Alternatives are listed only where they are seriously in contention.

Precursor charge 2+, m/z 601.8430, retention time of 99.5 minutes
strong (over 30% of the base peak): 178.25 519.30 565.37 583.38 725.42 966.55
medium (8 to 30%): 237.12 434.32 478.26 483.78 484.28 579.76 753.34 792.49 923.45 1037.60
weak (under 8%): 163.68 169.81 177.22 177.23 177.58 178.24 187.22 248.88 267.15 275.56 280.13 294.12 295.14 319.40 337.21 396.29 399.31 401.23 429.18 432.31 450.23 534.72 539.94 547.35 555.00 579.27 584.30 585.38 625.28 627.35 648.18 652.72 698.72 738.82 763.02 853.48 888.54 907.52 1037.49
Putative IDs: {"QELILQQIAF": "50%", "QELLLQQIAF": "50%"}
Mass alone cannot separate the I and L versions.
Observed mass: 1201.671 Da
Explained peaks (first sequence): 966.55 b8+ | 725.42 b6+ | 478.26 y4+ | 1037.60 b9+ | 484.28 b4+ | 237.12 y2+ | 853.48 b7+
Looks chimeric with: VYVDFEGINF, 2+, precursor 601.79. Ions: 280.13 y2+ | 450.23 y4+ | 753.34 b6+ | 923.45 b8+ | 1037.49 b9+

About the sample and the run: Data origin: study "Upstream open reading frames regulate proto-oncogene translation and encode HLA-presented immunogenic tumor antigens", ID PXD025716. Organism(s): Homo sapiens. Recorded for this sample: material: CD34-enriched hematopoietic progenitor cells from mobilized blood; clinical group: benign (no hematological malignancy); extract: HLA class I peptides (W6/32 immunoaffinity); method: nano-LC-MS/MS, Orbitrap Fusion Lumos, CID, positive. Protease treatment was omitted before the peptides were measured. The data were collected using CID fragmentation.